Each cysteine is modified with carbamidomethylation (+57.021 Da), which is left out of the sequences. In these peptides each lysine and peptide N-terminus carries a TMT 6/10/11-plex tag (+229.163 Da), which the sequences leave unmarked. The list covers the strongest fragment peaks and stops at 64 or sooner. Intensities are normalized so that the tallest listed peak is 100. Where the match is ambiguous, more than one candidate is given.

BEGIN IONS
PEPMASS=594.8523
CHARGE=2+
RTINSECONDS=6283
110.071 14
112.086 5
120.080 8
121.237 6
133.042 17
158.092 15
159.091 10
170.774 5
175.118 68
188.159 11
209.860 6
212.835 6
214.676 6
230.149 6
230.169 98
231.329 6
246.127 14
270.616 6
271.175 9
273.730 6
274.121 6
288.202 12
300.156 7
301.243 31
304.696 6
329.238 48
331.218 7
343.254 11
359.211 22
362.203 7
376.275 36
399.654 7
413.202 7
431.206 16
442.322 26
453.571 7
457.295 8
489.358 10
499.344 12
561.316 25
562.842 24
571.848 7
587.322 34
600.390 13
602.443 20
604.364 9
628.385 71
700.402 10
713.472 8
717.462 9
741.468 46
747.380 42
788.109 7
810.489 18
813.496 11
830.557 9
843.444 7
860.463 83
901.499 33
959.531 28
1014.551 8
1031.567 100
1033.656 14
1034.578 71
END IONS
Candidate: VLGEICLR
Estimated confidence: secure
Could also be: n/a
Modified residues: only the fixed ones; Molecular formula: C49[13C]4H94N13[15N]O14S; Theoretical neutral mass: 1187.6899 Da; Explained intensity: 54%; Cleavages seen: 7 of 7; Species: Felis catus; Observed mass: 1187.690 Da; Residues whose order the peaks leave open: none
Annotation: 112.086 imm(R-NH3), 133.042 imm(C(cam)), 158.092 y1-NH3, 175.118 y1, 230.169 cleaved tag, 246.127 int. IC-CO, 271.175 y2-NH3, 274.121 int. IC, 288.202 y2, 300.156 int. LGE, 301.243 a1, 329.238 b1, 431.206 y3-NH3, 442.322 b2, 499.344 b3, 561.316 y4, 600.390 a4, 628.385 b4, 713.472 a5, 741.468 b5, 747.380 y6, 843.444 y7-NH3, 860.463 y7, 901.499 b6

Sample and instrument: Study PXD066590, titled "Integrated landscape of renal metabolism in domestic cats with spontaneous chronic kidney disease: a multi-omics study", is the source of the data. Source species: Felis catus. Enzyme used for proteolysis: trypsin. Recorded on Orbitrap Fusion Lumos.